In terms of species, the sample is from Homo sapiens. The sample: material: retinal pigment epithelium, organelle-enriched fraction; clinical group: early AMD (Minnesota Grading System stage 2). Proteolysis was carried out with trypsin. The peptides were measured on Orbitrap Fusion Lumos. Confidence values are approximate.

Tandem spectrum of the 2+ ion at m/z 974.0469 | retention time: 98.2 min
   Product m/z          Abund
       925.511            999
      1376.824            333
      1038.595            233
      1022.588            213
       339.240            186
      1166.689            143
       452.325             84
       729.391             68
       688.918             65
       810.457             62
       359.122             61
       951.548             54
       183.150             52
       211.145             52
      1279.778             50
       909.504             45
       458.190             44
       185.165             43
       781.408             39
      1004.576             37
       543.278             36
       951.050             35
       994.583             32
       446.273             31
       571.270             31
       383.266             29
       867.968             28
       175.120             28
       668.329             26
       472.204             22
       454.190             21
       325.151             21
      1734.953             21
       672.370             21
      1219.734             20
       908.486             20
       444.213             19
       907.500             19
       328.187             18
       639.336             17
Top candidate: VLDS[Formyl]GAPIKIPVGPETLGR (confidence 0.85); or something else (confidence 0.15)
PTMs: formylation on S4
Calculated mass: 1946.0837 Da
Bond coverage: 11 of 18
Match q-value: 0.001
Protein match: ATP synthase F(1) complex subunit beta, mitochondrial (ATP5F1B, P06576)
Residues: 125-143
Taxon: Homo sapiens
Observed mass: 1946.079 Da
Order not fixed by the main ion series: V1-L2, S4-A6, P11-V12, P14-E15, T16-G18
Peaks accounted for: 925.511: y9+ | 1376.824: y13+ | 1038.595: y10+ | 1022.588: b10+ | 339.240: int. PIK | 1166.689: y11+ | 452.325: int. PIKI | 729.391: y7+ | 688.918: y13++ | 810.457: y16++ | 359.122: int. DS[Formyl]GA | 183.150: int. PI-CO | 211.145: int. PI | 1279.778: y12+ | 909.504: b9+ | 185.165: a2+ | 781.408: b8+ | 1004.576: b10-H2O+ | 543.278: a6+ | 446.273: y4+ | 571.270: b6+ | 867.968: y17++ | 175.120: y1+ | 668.329: b7+ | 1734.953: y17+ | 672.370: y6+ | 908.486: y9-NH3+ | 907.500: y9-H2O+ | 328.187: b3+